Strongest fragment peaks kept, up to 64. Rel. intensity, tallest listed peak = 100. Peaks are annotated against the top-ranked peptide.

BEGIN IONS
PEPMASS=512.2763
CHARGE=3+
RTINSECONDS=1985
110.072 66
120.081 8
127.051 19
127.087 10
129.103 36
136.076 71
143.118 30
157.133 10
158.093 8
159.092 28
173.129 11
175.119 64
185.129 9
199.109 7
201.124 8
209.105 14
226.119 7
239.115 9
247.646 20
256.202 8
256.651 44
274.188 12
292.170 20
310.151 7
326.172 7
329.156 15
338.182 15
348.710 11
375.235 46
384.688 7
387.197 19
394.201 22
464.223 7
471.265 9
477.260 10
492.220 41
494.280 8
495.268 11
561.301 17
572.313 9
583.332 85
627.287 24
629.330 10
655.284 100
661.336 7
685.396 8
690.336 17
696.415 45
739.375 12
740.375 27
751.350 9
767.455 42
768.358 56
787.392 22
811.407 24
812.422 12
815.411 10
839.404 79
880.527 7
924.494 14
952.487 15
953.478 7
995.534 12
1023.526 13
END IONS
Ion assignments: 175.119 = y1+, 274.188 = y2+, 375.235 = y3+, 256.651 = y4++, 583.332 = y5+, 292.170 = y5++, 696.415 = y6+, 348.710 = y6++, 767.455 = y7+, 329.156 = b2+, 492.220 = b3+, 655.284 = b4+, 384.688 = b5++, 839.404 = b6+, 952.487 = b7+, 1023.526 = b8+, 158.093 = y1-NH3+, 494.280 = y4-H2O+, 495.268 = y4-NH3+, 247.646 = y4-H2O++, 464.223 = a3+, 627.287 = a4+, 811.407 = a6+, 924.494 = a7+, 995.534 = a8+, 157.133 = int LA-CO, 173.129 = int TV-CO, 185.129 = int LA, 201.124 = int TV, 209.105 = int AH, 239.115 = int HT, 310.151 = int AHT, 338.182 = int HTV, 110.072 = immonium H, 136.076 = immonium Y
Hits:
1. (cam)-RDYYLALAHTVR, 65%
2. none of these, 35%
Precursor neutral mass: 1533.807 Da

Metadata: The sample material stems from Sus scrofa domesticus. Sample details: material: decellularized heart extracellular matrix hydrogel. Digestion was done with trypsin. Instrument: Q Exactive HF; fragmentation: HCD.